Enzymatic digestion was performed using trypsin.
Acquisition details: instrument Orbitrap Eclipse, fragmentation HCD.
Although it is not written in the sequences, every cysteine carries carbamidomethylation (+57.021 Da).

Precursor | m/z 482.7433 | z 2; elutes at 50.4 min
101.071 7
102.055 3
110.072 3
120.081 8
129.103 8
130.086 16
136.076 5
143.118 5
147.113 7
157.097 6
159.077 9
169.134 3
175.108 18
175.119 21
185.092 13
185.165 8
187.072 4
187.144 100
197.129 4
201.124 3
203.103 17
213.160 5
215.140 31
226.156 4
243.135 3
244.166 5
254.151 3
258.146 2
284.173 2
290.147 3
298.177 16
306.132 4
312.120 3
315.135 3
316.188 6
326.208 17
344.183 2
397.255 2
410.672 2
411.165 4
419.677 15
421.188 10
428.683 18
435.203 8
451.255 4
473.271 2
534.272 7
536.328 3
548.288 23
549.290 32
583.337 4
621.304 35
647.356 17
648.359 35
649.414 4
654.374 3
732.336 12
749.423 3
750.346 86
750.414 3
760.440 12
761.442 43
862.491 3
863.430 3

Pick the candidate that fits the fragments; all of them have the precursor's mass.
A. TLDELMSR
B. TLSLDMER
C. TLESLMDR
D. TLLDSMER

(C)
b and y ions matched to peaks: 4 for A, 5 for B, 9 for C and 5 for D.

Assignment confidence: firm, 99%
Fragment matches:
102.055: imm E
175.119: y1
187.144: a2
197.129: b2-H2O
201.124: int(SL)
215.140: b2
243.135: int(LE)
290.147: y2
316.188: a3
344.183: b3
421.188: y3
534.272: y4
621.304: y5
732.336: y6-H2O
750.346: y6
863.430: y7
Another precursor seems to contribute: TTLVIMER/2 at m/z 481.77, with b2 203.103, y3 435.203, y4 548.288, y5 647.356, y6 760.440